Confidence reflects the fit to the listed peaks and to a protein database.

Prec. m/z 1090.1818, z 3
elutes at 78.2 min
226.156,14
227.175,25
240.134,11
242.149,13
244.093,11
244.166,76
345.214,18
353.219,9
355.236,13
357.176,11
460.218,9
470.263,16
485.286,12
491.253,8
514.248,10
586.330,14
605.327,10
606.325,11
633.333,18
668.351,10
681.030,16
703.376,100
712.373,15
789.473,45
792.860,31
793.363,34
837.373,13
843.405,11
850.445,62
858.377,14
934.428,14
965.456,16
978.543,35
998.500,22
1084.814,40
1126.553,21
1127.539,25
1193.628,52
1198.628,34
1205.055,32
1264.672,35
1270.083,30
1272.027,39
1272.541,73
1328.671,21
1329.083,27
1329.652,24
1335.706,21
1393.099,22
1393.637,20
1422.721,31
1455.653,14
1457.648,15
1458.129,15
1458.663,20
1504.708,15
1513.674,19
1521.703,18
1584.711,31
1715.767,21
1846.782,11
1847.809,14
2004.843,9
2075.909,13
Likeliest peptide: ILQDYVEHQVDDEMMSAASQKFPFNTPK
Conf.: 0.99
Precursor mass error: +0.6 ppm
Share of listed intensity explained: 56%
Backbone bonds with an ion: 19 of 27
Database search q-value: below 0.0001
Source protein: Asparagine synthetase [glutamine-hydrolyzing] (Asns, Q61024)
Protein positions: 484-511
Species: Mus musculus
Measured neutral mass: 3267.524 Da
Stretches of unproven order: V6-H8, V10-D12, S19-Q20, F24-N25, P27-K28
Peak identities:
226.156,y(2)-H2O
227.175,b(2)
242.149,LQ internal
244.093,QD internal
244.166,y(2)
345.214,y(3)
355.236,b(3)
357.176,LQD internal
460.218,PFNT internal
470.263,b(4)
605.327,a(5)
606.325,y(5)
633.333,b(5)
668.351,y(12)++
703.376,y(6)
792.860,b(13)++
793.363,b(13)++ isotope
850.445,y(7)
858.377,b(14)++
978.543,y(8)
998.500,b(8)
1126.553,b(9)
1193.628,y(10)
1264.672,y(11)
1335.706,y(12)
1422.721,y(13)
1455.653,b(12)
1457.648,y(25)++
1521.703,y(26)++
1584.711,b(13)
1715.767,b(14)
1846.782,b(15)
2004.843,b(17)
2075.909,b(18)

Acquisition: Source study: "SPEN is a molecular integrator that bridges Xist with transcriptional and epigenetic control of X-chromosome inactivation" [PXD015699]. Species: Mus musculus. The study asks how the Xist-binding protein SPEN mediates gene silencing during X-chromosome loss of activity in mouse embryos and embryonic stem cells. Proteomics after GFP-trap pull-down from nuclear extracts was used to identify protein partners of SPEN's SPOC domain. Protease used: trypsin. Recorded with HCD fragmentation (instrument: Q Exactive HF-X).